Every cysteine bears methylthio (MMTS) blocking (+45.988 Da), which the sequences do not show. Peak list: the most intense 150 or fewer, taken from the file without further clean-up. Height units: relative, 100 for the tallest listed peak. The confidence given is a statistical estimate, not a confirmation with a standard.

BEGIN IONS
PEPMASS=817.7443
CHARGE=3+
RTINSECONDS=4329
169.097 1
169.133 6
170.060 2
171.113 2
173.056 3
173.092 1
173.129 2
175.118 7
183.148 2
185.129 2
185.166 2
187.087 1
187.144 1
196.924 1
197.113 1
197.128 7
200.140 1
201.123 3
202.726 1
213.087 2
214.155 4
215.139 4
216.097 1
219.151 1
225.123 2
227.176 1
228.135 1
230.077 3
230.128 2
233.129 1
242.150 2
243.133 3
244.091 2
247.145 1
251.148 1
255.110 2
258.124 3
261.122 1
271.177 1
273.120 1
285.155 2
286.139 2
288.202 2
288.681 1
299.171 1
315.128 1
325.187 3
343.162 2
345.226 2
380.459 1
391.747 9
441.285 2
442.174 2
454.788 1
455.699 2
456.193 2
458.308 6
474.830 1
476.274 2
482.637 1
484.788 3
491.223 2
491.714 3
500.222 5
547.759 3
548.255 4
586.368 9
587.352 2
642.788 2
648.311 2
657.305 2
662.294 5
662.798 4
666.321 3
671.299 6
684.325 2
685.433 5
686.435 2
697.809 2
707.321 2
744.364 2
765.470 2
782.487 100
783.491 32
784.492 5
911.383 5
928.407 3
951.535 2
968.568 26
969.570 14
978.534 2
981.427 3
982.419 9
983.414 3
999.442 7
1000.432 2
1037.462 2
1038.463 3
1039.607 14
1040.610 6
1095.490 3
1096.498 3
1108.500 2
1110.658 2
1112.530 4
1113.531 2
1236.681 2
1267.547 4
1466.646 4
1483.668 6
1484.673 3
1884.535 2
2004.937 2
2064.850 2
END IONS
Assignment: QIEGHTICALGDGAAWPVQGLIR
Probability: 99%
Mods: only the fixed ones
Formula: C107H171N31O31S2
Mass error: -3.6 ppm
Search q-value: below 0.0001
Taxon: Diaphorina citri
Order taken from the database: Q1-I2, E3-T6, I7-C8, G11-D12, G20-L21
Annotation:
175.12: y1
288.20: y2
458.31: y4
586.37: y5
685.43: y6
782.49: y7
391.75: y7^2
968.57: y8
484.79: y8^2
1039.61: y9
242.15: b2
666.32: b6
928.41: b8
999.44: b9
500.22: b9^2
1112.53: b10
642.79: b12^2
671.30: b13^2
1483.67: b15
271.18: y2-17
441.29: y4-17
765.47: y7-17
951.54: y8-17
476.27: y8-17^2
225.12: b2-17
648.31: b6-18
911.38: b8-17
455.70: b8-18^2
456.19: b8-17^2
981.43: b9-18
982.42: b9-17
491.22: b9-18^2
491.71: b9-17^2
1095.49: b10-17
547.76: b10-18^2
1267.55: b12-17
662.29: b13-18^2
697.81: b14-18^2
1466.65: b15-17
214.16: a2
169.13: PV-28 internal
171.11: LG internal
173.06: GD internal
185.13: AL internal
187.14: TI-28 internal
197.13: PV internal
200.14: VQ-28 internal
215.14: TI internal
227.18: LI internal
228.14: VQ internal
230.08: GDG internal
230.13: AW-28 internal
243.13: IE internal
244.09: DGA internal
258.12: AW internal
285.16: VQG internal
286.14: LGD internal
299.17: QGL internal
315.13: DGAA internal
325.19: PVQ internal
343.16: LGDG internal
662.80: b13-18^2 M+1
686.44: y6 M+1
783.49: y7 M+1
784.49: y7 M+2
969.57: y8 M+1
983.41: b9-17 M+1
1040.61: y9 M+1
1096.50: b10-17 M+1
1113.53: b10 M+1
1484.67: b15 M+1

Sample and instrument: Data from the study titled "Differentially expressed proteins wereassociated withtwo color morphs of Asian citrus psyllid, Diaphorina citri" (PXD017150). Sampled organism(s): Diaphorina citri. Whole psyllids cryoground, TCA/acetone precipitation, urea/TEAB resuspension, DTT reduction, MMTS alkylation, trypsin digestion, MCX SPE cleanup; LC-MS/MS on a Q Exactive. Enzyme used for proteolysis: trypsin. Spectra were acquired on Q Exactive.